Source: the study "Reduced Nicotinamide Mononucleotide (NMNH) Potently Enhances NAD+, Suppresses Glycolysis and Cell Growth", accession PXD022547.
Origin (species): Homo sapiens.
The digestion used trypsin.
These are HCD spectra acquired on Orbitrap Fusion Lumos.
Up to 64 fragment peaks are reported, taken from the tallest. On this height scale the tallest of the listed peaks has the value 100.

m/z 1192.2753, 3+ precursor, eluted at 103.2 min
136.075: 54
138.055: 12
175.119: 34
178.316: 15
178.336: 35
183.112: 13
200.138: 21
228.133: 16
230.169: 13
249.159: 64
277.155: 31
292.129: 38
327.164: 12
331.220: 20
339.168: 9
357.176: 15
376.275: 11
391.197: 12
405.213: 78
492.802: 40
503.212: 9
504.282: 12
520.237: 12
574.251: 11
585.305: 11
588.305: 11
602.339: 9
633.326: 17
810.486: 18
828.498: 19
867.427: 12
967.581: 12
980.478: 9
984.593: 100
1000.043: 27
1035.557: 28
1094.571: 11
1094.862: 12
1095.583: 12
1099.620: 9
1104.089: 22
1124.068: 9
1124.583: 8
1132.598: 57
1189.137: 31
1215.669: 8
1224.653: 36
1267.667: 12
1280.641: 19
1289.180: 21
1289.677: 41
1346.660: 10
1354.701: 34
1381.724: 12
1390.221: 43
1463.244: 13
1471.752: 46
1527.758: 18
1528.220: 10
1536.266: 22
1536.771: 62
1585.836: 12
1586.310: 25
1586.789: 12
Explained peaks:
175.119 y(1)
331.220 y(2)
602.339 y(5)
828.498 y(7)
984.593 y(9)
492.802 y(9)++
1099.620 y(10)
1000.043 y(19)++
1035.557 y(20)++
1104.089 y(21)++
1132.598 y(22)++
1189.137 y(23)++
1224.653 y(24)++
1289.180 y(25)++
1354.701 y(26)++
1390.221 y(27)++
1471.752 y(28)++
1536.266 y(29)++
277.155 b(2)
405.213 b(3)
504.282 b(4)
633.326 b(5)
867.427 b(7)
585.305 y(5)-NH3
810.486 y(7)-H2O
1267.667 y(12)-NH3
1095.583 y(21)-NH3++
1463.244 y(28)-NH3++
1527.758 y(29)-NH3++
249.159 a(2)
200.138 internal-QV-CO
228.133 internal-QV
292.129 internal-YQ
339.168 internal-QVE-H2O
357.176 internal-QVE
391.197 internal-YQV
520.237 internal-YQVE
136.075 immonium Y
1289.677 y(25)++ iso1
1536.771 y(29)++ iso1
Peptide candidates:
1. LYQVEYAMEAIGHAGTC(+57.02)LGILANDGVLLAAERR - high
Mods: carbamidomethylation on C17 | Formula: C156H252N44O48S2 | Precursor error: -0.9 ppm | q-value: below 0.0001 | Species: Homo sapiens | Stretches of unproven order: L1-Y2, G15-N23, G25-V26, A29-E31